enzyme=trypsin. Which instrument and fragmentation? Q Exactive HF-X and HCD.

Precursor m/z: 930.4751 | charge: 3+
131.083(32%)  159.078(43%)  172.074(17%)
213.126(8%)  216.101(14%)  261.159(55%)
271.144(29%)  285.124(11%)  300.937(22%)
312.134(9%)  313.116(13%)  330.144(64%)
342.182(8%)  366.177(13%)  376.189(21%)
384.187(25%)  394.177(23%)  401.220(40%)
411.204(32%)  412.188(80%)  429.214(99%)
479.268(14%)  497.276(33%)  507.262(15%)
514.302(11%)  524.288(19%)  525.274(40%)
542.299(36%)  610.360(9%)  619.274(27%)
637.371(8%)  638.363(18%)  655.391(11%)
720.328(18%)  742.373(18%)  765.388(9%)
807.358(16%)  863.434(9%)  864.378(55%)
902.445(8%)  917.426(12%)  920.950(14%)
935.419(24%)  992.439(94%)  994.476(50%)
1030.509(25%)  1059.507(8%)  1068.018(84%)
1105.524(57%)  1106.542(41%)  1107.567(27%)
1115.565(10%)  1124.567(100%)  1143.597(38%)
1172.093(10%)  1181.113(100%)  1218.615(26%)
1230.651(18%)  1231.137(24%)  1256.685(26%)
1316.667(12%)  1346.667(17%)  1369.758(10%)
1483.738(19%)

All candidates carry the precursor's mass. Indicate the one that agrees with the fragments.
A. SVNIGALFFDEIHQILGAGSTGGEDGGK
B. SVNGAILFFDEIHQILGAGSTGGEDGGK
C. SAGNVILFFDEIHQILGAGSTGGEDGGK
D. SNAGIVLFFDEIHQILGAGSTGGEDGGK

Option C.

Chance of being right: 99%
Peaks accounted for: y3++ 131.083, b2 159.078, GN internal 172.074, b3 216.101, y3 261.159, GNV internal 271.144, b4-H2O 312.134, b4-NH3 313.116, b4 330.144, AGNV internal 342.182, y4 376.189, a5 401.220, b5-H2O 411.204, b5-NH3 412.188, b5 429.214, a6 514.302, b6-H2O 524.288, b6-NH3 525.274, b6 542.299, y7 619.274, b7-H2O 637.371, b7-NH3 638.363, b7 655.391, y8 720.328, y16++ 742.373, y9 807.358, y18++ 863.434, y10 864.378, y19++ 920.950, y11 935.419, y12 992.439, y20++ 994.476, y21-NH3++ 1059.507, y21++ 1068.018, y13 1105.524, y22-H2O++ 1115.565, y22++ 1124.567, y23-H2O++ 1172.093, y23++ 1181.113, y14 1218.615, y24++ 1230.651, y15 1346.667, y16 1483.738